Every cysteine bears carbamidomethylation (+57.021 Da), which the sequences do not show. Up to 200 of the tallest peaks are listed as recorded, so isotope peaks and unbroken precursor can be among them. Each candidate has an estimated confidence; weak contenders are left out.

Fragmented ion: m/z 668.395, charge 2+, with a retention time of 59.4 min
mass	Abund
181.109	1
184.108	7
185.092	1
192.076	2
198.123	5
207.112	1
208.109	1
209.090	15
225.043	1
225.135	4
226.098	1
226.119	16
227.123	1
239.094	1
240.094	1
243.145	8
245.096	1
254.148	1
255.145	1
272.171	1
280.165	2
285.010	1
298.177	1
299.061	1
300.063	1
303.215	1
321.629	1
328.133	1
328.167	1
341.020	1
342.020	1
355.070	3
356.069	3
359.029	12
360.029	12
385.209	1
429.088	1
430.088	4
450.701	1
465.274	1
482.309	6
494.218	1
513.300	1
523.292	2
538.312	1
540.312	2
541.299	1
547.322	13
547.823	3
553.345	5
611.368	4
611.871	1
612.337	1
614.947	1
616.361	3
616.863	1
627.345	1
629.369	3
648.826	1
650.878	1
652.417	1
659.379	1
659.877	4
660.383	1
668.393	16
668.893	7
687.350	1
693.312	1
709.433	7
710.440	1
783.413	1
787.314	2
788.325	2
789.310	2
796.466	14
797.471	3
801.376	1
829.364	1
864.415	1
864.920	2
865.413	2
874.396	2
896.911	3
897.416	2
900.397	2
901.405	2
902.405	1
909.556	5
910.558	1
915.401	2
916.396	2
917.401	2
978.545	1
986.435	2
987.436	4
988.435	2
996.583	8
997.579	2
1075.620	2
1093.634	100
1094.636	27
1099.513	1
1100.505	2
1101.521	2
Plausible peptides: {"NKPSLSGVAPLPR": "99%"}
Modified residues: none | Explained intensity: 67% | Cleavages seen: 10 of 12 | Protein: Host cell factor 1 (HCFC1, P51610) | Position in protein: 243-255 | Species: Homo sapiens
Fragment annotation: int. PS 185.092, b2-H2O 225.135, b2-NH3 226.119, b2-NH3 iso1 227.123, b2 243.145, y2-NH3 255.145, y2 272.171, int. PSL-H2O 280.165, int. PSL 298.177, int. PSLS 385.209, y4 482.309, b5-NH3 523.292, y11-H2O(2+) 538.312, b5 540.312, int. PSLSGV 541.299, y11(2+) 547.322, y11(2+) iso1 547.823, y5 553.345, y12(2+) 611.368, y12(2+) iso1 611.871, b6 627.345, y6 652.417, p-H2O(2+) 659.379, p-NH3(2+) 659.877, p-NH3(2+) iso1 660.383, p(2+) 668.393, p(2+) iso1 668.893, y7 709.433, y7 iso1 710.440, y8 796.466, y8 iso1 797.471, y9 909.556, y9 iso1 910.558, y10 996.583, y10 iso1 997.579, y11-H2O 1075.620, y11 1093.634, y11 iso1 1094.636
Probably mixed in: AHPM(ox)YGNILASCSYDRK, 3+, precursor 666.98. Ions: y2 303.215, b7 787.314, b8 900.397, y7 915.401, y8 986.435, y9 1099.513

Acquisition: The biological source of the sample is Homo sapiens. Sample conditions: run type: fraction series; material: cell lysate tryptic digest; method: 2D SCX-RP UHPLC-MS/MS, long gradients; fraction: SCX 500 mM salt step. How were the ions fragmented? By HCD.